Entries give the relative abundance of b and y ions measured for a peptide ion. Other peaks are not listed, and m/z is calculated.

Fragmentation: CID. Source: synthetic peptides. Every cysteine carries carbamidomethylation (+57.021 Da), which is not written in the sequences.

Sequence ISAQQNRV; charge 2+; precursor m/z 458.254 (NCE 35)
201.123	19	b2
272.160	2	b3
274.187	4	y2
322.677	5	y5²⁺
358.196	27	y6²⁺
388.230	17	y3
399.714	100	b7²⁺
400.219	26	b4
401.712	13	y7²⁺
516.289	31	y4
528.278	4	b5
642.321	3	b6
644.347	19	y5
715.385	39	y6
798.422	2	b7
802.417	19	y7

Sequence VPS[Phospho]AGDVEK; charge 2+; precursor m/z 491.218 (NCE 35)
197.128	2	b2
375.224	3	y3
393.157	3	y7²⁺
441.684	100	y8²⁺
607.212	2	b6
785.308	3	y7
835.323	1	b8

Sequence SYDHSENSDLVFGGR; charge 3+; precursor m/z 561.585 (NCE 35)
218.619	3	y4²⁺
232.140	2	y2
268.153	5	y5²⁺
289.162	20	y3
324.695	3	y6²⁺
436.230	100	y4
460.673	3	b8²⁺
518.186	19	b9²⁺
535.299	42	y5
574.728	38	b10²⁺
624.262	84	b11²⁺
648.383	9	y6
697.797	24	b12²⁺
716.826	2	y13²⁺
719.263	1	b6
726.307	5	b13²⁺
763.410	2	y7
833.306	2	b7
1035.365	6	b9
1148.449	9	b10
1247.517	2	b11

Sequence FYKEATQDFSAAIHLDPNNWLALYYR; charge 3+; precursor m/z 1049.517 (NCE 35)
338.182	2	y2
439.234	2	b3
501.246	6	y3
568.277	10	b4
609.277	2	b10²⁺
614.330	5	y4
639.314	8	b5
655.338	7	y10²⁺
680.314	1	b12²⁺
685.367	11	y5
712.852	2	y11²⁺
740.361	6	b6
798.451	7	y6
805.386	18	b14²⁺
837.923	28	y13²⁺
861.928	20	b15²⁺
868.420	5	b7
894.465	6	y14²⁺
919.441	77	b16²⁺
929.984	10	y15²⁺
965.502	7	y16²⁺
967.968	2	b17²⁺
983.447	12	b8
984.530	12	y7
1009.018	11	y17²⁺
1024.989	6	b18²⁺
1082.552	14	y18²⁺
1098.573	6	y8
1130.515	5	b9
1140.066	23	y19²⁺
1175.050	2	b20²⁺
1204.095	6	y20²⁺
1212.616	3	y9
1217.547	5	b10
1231.592	5	b21²⁺
1254.619	41	y21²⁺
1267.111	4	b22²⁺
1288.584	4	b11
1290.138	47	y22²⁺
1309.669	100	y10
1323.653	7	b23²⁺
1354.659	60	y23²⁺
1359.622	7	b12
1405.185	4	b24²⁺
1418.706	15	y24²⁺
1424.696	38	y11
1472.706	15	b13
1486.716	3	b25²⁺
1500.238	3	y25²⁺
1537.780	20	y12
1674.839	11	y13
1787.923	3	y14
1837.875	3	b16

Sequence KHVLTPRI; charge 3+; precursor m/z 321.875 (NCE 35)
193.132	16	y3²⁺
239.660	19	b4²⁺
243.655	9	y4²⁺
266.161	3	b2
290.184	33	b5²⁺
349.732	1	y6²⁺
365.230	10	b3
385.256	100	y3
478.314	3	b4
486.303	34	y4

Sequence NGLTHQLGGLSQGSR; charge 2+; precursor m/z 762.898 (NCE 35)
262.151	2	y2
285.156	6	b3
319.172	6	y3
352.688	2	y7²⁺
386.203	4	b4
447.231	8	y4
496.270	2	b10²⁺
501.770	2	y10²⁺
523.262	15	b5
534.263	31	y5
570.299	31	y11²⁺
603.815	1	b12²⁺
620.823	40	y12²⁺
632.326	2	b13²⁺
647.347	10	y6
651.321	37	b6
675.842	1	b14²⁺
677.365	9	y13²⁺
704.369	27	y7
705.876	21	y14²⁺
821.426	11	b8
874.474	100	y9
878.448	6	b9
991.532	17	b10
1002.533	75	y10
1078.564	4	b11
1139.592	40	y11
1206.623	5	b12
1240.639	26	y12
1263.644	2	b13
1350.676	3	b14

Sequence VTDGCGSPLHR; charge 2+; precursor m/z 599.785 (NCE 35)
175.119	5	y1
201.123	6	b2
312.178	12	y2
316.150	3	b3
333.688	3	y6²⁺
373.172	3	b4
413.703	5	y7²⁺
425.262	4	y3
442.214	40	y8²⁺
499.727	58	y9²⁺
512.729	2	b10²⁺
522.315	64	y4
533.202	7	b5
550.251	34	y10²⁺
590.224	100	b6
609.347	13	y5
666.368	53	y6
677.256	6	b7
774.309	1	b8
826.399	16	y7
883.420	21	y8
887.393	4	b9
998.447	31	y9
1024.452	15	b10
1099.495	2	y10